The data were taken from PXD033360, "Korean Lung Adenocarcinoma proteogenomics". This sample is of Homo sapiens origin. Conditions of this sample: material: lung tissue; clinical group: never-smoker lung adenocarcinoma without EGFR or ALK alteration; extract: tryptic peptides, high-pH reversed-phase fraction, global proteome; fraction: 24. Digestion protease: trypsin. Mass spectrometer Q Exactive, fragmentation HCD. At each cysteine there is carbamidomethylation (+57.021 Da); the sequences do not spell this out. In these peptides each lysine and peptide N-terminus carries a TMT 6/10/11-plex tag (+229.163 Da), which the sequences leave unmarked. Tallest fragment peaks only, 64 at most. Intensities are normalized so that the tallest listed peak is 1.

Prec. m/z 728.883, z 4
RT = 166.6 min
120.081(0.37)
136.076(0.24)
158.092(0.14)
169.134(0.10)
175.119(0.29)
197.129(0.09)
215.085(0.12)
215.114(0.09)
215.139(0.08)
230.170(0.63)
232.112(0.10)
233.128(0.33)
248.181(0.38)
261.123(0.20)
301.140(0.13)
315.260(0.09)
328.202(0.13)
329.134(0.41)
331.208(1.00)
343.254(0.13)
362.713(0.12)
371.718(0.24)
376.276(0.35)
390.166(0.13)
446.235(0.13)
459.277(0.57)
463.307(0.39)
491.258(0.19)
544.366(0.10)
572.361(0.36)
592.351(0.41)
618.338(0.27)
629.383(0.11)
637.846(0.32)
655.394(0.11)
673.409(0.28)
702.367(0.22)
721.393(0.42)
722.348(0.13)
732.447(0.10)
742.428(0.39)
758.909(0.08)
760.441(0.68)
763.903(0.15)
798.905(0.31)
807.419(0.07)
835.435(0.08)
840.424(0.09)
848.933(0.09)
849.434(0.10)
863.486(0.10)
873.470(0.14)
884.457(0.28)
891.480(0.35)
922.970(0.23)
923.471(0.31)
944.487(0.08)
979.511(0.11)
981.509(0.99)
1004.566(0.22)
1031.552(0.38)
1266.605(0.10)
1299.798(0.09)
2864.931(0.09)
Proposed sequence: TQLTSMLMM[+15.9949]NLESRPVIFEDVGR
P(correct): 45%
Alternatives: TQLTSMLM[+15.9949]MNLESRPVIFEDVGR (40%)
Localization is not certain.
Protein match: Mitochondrial-processing peptidase subunit alpha (PMPCA, Q10713)
Taxon: Homo sapiens
Precursor neutral mass: 2911.503 Da
Marked peaks for the leading candidate: F immonium at 120.08, y1-NH3 at 158.09, internal PV-CO at 169.13, y1 at 175.12, internal PV at 197.13, y2-NH3 at 215.11, internal LT at 215.14, intact tag at 230.17, y3 at 331.21, y4 at 446.24, b2 at 459.28, a3 at 544.37, b3 at 572.36, y11²⁺ at 637.85, b4-H2O at 655.39, b4 at 673.41, y12²⁺ at 702.37, y6 at 722.35, a5 at 732.45, b5-H2O at 742.43, y13²⁺ at 758.91, b5 at 760.44, y14-NH3²⁺ at 807.42, y7 at 835.44, a6 at 863.49, b6-H2O at 873.47, b6 at 891.48, b7 at 1004.57, y9 at 1031.55